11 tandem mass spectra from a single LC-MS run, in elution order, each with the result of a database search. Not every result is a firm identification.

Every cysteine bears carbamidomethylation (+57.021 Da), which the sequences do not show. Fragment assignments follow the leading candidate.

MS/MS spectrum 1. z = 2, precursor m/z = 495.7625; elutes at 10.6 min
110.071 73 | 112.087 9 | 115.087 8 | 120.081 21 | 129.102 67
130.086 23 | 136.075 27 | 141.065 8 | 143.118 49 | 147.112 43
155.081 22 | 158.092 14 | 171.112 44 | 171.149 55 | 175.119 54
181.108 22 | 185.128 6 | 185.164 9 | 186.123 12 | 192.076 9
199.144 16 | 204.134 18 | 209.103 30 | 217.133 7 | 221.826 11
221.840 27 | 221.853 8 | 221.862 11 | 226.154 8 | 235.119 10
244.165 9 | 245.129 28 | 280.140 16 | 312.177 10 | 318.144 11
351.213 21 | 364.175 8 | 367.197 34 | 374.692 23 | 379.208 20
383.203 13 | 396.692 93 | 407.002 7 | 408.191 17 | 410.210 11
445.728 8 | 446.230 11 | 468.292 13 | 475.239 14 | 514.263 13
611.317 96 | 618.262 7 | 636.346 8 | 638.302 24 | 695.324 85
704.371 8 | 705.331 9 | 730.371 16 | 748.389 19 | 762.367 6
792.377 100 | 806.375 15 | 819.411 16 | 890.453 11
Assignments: imm(H) 110.07; imm(F) 120.08; y1-H2O 129.10; y1-NH3 130.09; imm(Y) 136.08; a2 143.12; y1 147.11; b2 171.11; y2-H2O 186.12; y2 204.13; internal-AAH 280.14; a4 351.21; y3 367.20; y6²⁺ 374.69; b4 379.21; internal-PFY 408.19; y7²⁺ 410.21; y8²⁺ 445.73; y8²⁺ 13C 446.23; y4 514.26; y5 611.32; y7 819.41; y8 890.45
Call: VAAHPFYGK selected as M+1 [90%]

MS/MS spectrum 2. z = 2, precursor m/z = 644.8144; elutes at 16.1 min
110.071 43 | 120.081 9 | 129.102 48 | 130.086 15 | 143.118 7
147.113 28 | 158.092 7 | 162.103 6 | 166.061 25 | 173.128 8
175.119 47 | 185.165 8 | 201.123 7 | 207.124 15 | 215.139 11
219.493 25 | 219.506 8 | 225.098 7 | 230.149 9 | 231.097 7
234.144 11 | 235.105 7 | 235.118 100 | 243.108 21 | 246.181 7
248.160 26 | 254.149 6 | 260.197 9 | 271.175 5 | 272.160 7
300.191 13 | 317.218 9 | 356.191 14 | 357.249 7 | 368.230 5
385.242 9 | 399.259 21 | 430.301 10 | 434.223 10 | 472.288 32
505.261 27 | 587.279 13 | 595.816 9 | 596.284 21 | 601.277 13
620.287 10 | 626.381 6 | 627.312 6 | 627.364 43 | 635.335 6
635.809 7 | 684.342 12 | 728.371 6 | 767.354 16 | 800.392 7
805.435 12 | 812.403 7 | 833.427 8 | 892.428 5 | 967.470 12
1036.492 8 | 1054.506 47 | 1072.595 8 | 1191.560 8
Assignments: imm(H) 110.07; imm(F) 120.08; y1-H2O 129.10; y1-NH3 130.09; y1 147.11; internal-SI-CO 173.13; internal-SI 201.12; a2 207.12; internal-HS 225.10; y2-H2O 230.15; internal-ET 231.10; b2 235.12; y2 248.16; y4 434.22; y5 505.26; y11-H2O²⁺ 587.28; y11²⁺ 596.28; y6 620.29; prec-H2O²⁺ 635.81; y7 767.35; y9 967.47; y10-H2O 1036.49; y10 1054.51; y11 1191.56
Call: PHSSIFDAGETK [99%]
Error: +3.7 ppm | Cleavage: one end was not made by the enzyme

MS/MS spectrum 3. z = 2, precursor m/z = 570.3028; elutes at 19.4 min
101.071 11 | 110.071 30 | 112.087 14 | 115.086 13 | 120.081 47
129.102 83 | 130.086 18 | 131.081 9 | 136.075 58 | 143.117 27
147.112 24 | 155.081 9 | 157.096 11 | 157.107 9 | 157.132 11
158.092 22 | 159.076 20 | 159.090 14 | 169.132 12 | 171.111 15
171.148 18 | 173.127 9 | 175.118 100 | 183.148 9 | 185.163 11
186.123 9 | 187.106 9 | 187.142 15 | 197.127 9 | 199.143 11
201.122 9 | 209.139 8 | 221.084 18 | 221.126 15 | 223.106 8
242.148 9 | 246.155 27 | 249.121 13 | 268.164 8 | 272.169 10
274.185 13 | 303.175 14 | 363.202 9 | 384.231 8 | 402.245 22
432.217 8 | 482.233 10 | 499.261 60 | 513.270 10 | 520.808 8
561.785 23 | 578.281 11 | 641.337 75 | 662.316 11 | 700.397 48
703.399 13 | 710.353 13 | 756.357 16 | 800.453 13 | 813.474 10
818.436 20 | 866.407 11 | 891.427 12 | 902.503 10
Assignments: imm(Q) 101.07; imm(R-NH3) 112.09; imm(F) 120.08; imm(Y) 136.08; y1-H2O 157.11; y1-NH3 158.09; y1 175.12; y2 274.19; b3 384.23; b4-NH3 482.23; b4 499.26; prec-NH3²⁺ 561.79; y5 641.34; b5 662.32; y6 756.36; b7 866.41
Call: RVQN(+0.98)YFGVR [98%]
Error: +2.4 ppm

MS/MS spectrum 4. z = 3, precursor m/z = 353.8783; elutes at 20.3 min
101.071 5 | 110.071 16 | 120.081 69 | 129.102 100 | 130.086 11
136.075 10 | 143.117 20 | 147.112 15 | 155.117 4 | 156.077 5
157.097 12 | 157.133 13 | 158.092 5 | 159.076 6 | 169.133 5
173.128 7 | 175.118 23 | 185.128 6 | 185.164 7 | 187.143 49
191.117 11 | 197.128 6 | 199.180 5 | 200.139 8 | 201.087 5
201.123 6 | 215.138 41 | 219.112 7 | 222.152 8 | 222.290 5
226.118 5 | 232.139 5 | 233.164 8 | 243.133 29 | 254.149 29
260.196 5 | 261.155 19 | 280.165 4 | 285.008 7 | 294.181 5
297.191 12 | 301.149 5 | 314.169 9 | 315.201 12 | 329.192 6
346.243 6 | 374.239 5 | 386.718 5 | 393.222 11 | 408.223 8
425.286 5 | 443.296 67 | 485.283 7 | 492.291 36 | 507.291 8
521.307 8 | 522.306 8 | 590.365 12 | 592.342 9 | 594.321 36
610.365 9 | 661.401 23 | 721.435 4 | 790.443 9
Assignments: imm(F) 120.08; a2 129.10; y1-NH3 130.09; y1 147.11; b2 157.10; y4²⁺ 222.15; internal-PGK(+14.02) 297.19; internal-LEA 314.17; y3 346.24; y7-H2O²⁺ 386.72; y4-H2O 425.29; y4 443.30; y5 590.37; y6 661.40; y7 790.44
Call: GVLEAFPGK(+14.02)K [85%]; alternatively anything else [15%]
Error: +0.6 ppm

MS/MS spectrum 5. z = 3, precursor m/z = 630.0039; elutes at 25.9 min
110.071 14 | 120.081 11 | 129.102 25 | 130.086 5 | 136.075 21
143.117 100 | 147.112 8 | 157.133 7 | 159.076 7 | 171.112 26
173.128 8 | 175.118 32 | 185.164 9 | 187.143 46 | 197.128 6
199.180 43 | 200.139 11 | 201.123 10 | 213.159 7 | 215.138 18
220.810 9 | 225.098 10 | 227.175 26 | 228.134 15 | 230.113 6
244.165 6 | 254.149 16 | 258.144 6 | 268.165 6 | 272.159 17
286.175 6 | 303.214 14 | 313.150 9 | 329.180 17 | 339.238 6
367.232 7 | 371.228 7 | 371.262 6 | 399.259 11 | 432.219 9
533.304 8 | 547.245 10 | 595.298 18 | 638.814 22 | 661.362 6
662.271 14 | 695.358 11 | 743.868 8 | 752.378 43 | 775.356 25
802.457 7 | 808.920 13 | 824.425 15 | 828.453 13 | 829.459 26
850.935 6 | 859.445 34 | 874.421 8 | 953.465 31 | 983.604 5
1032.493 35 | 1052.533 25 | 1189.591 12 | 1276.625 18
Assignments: none
Call: none found

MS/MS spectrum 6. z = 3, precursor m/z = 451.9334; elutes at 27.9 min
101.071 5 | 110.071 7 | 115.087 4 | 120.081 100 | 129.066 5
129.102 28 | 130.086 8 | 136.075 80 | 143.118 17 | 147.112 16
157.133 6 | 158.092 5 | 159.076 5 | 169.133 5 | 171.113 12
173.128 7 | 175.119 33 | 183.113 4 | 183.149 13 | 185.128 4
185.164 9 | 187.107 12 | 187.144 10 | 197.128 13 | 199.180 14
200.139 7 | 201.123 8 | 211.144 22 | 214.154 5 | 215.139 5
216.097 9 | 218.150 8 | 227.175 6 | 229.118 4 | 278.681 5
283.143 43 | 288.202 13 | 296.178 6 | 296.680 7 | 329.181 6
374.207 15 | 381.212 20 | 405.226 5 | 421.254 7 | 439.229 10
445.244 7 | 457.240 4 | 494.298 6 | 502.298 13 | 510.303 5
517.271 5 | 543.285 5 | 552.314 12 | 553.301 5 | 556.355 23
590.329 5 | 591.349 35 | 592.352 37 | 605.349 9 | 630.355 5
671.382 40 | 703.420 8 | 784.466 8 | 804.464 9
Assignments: a1 101.07; y1-H2O 129.10; y1-NH3 130.09; y1 147.11; a2 214.15; y5²⁺ 278.68; b4-H2O 439.23; b4 457.24; b5-H2O 552.31; b5-NH3 553.30; y5 556.36; y6 671.38; y7 784.47
Call: QITNIIDGVRPK [65%]; alternatively QITNLIDGVKPR [25%]
More than one sequence is compatible with the scan.

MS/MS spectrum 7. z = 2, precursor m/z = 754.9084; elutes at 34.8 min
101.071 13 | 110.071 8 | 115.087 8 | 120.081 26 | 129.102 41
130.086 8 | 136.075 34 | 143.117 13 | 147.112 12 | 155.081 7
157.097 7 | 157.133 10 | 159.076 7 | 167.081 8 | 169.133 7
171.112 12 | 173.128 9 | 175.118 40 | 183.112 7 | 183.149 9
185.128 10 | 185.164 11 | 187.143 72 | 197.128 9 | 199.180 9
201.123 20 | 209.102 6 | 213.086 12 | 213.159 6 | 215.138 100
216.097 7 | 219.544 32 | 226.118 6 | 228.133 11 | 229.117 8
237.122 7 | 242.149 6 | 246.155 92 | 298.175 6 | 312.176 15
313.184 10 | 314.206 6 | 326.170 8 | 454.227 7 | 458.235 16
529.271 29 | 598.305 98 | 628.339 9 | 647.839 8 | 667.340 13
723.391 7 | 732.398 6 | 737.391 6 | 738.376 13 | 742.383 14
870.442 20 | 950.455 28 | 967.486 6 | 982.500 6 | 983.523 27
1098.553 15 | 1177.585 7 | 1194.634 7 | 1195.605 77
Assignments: imm(Q) 101.07; internal-VA-CO 143.12; internal-VA 171.11; y1 175.12; internal-IV-CO 185.16; a2 187.14; b2-H2O 197.13; internal-N(+0.98)L-CO 201.12; internal-PN(+0.98) 213.09; internal-IV 213.16; b2 215.14; internal-N(+0.98)L 229.12; internal-LQ 242.15; y2 246.16; b3 314.21; internal-PN(+0.98)L 326.17; internal-PN(+0.98)LQ 454.23; y4 458.24; y5 529.27; y11²⁺ 598.31; y6 628.34; y12²⁺ 647.84; internal-PN(+0.98)LQNV 667.34; y7 742.38; y8 870.44; y9 983.52; y10 1098.55; y11-H2O 1177.59; y11 1195.61
Call: TIVPN(+0.98)LQNVAPDAR [99%]
Error: +1.8 ppm

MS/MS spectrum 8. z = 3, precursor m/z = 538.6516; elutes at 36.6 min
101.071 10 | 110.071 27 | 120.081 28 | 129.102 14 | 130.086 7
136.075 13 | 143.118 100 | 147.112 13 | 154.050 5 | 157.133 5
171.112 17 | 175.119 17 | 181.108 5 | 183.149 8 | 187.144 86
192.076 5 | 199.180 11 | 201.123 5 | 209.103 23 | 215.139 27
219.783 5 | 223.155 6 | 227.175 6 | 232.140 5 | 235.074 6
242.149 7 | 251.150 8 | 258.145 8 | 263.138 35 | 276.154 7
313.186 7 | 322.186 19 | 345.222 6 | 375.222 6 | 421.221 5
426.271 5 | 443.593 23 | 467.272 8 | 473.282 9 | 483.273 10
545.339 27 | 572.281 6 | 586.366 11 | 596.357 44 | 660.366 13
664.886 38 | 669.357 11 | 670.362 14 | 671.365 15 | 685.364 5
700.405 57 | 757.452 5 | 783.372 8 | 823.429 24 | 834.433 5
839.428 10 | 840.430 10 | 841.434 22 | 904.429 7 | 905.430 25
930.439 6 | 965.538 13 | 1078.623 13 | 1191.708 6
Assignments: imm(H) 110.07; imm(Y) 136.08; internal-LG-CO 143.12; internal-LG 171.11; y1 175.12; internal-AH-CO 181.11; a2 187.14; internal-LL-CO 199.18; internal-SI 201.12; internal-AH 209.10; b2 215.14; internal-HL-CO 223.16; internal-LL 227.18; y2 232.14; internal-HL 251.15; internal-LAH 322.19; y3 345.22; y11³⁺ 443.59; y12³⁺ 467.27; y8²⁺ 483.27; y5 545.34; y10²⁺ 596.36; y6 660.37; y11²⁺ 664.89; y12²⁺ 700.41; y7 823.43; y8 965.54; y9 1078.62; y10 1191.71
Call: TLAHLLK(+14.02)YDSILGR [90%]
Error: +1.8 ppm

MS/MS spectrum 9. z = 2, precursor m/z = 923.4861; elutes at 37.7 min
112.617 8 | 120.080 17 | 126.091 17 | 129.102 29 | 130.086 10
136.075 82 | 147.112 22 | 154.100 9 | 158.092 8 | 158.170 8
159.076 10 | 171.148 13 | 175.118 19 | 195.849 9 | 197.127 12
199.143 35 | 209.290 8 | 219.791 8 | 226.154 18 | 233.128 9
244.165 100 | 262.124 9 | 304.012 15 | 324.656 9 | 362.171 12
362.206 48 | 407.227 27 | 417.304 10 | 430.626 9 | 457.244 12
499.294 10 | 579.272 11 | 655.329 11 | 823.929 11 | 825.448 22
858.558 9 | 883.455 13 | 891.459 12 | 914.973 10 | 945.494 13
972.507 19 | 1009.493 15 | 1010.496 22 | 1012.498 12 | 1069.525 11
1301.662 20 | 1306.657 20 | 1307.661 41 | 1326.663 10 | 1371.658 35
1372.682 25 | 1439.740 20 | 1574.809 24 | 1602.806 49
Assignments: y1-H2O 129.10; y1-NH3 130.09; imm(Y) 136.08; y1 147.11; y2-H2O 226.15; y2 244.17; y3 407.23; b9 883.46; prec-NH3²⁺ 914.97; y9-H2O 945.49; b10 1012.50; b11 1069.53; b14 1326.66; b15 1439.74; a16 1574.81; b16 1602.81
Call: R(+14.02)AGGEVEAVEGVTGLYPK [10%]; alternatively RAGGEVE(+14.02)AVEGVTGLYPK [10%]; alternatively RAGGE(+14.02)VEAVEGVTGLYPK [10%]; alternatively anything else [70%]
Same sequence; the site is what is uncertain.

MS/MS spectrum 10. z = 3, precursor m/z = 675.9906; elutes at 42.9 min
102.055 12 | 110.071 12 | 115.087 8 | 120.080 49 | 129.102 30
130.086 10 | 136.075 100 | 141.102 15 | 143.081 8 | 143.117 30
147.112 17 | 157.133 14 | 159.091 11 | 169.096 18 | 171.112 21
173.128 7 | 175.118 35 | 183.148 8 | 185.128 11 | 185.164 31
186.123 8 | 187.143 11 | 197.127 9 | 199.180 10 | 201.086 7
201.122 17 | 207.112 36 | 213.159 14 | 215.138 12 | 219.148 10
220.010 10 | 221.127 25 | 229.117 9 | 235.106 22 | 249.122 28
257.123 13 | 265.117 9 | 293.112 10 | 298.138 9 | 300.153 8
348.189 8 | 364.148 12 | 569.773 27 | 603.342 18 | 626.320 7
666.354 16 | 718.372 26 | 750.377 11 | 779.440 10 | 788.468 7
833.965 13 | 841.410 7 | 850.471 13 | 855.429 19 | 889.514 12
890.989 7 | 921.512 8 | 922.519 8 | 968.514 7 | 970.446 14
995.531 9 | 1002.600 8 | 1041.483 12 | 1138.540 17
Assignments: none
Call: none found

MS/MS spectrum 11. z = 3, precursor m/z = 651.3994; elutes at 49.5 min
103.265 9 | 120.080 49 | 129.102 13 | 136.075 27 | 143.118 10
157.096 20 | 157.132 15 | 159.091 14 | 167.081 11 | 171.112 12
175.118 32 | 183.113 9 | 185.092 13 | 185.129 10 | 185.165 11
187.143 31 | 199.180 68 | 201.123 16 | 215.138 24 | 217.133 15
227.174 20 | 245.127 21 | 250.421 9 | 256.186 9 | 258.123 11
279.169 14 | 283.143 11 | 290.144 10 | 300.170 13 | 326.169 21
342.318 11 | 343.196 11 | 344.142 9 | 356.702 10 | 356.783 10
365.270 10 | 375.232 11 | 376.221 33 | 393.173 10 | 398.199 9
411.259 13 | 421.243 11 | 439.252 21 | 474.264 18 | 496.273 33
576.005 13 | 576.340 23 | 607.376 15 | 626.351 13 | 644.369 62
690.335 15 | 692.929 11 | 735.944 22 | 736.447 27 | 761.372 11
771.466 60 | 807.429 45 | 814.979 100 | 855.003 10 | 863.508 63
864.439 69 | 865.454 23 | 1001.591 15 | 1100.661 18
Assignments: y1 175.12; a2 199.18; b2 227.17; y3 375.23; b4 411.26; y16³⁺ 576.01; y16³⁺ 13C 576.34; y10²⁺ 607.38; b7 626.35; y13²⁺ 735.94; y13²⁺ 13C 736.45; y14²⁺ 771.47; y15²⁺ 814.98; y16²⁺ 863.51; y8 1001.59; y9 1100.66
Call: LLPSASGLLVLK(+14.02)EIESLR [50%]; alternatively LLPSASGLLVLKE(+14.02)IESLR [20%]; alternatively LLPSASGLLVLKEIE(+14.02)SLR [20%]; alternatively anything else [10%]
Same sequence; the site is what is uncertain.

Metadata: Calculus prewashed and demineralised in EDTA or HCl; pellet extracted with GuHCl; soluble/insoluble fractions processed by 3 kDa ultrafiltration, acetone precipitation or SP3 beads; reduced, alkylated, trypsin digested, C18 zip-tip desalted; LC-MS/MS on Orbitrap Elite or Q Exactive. Digested with trypsin.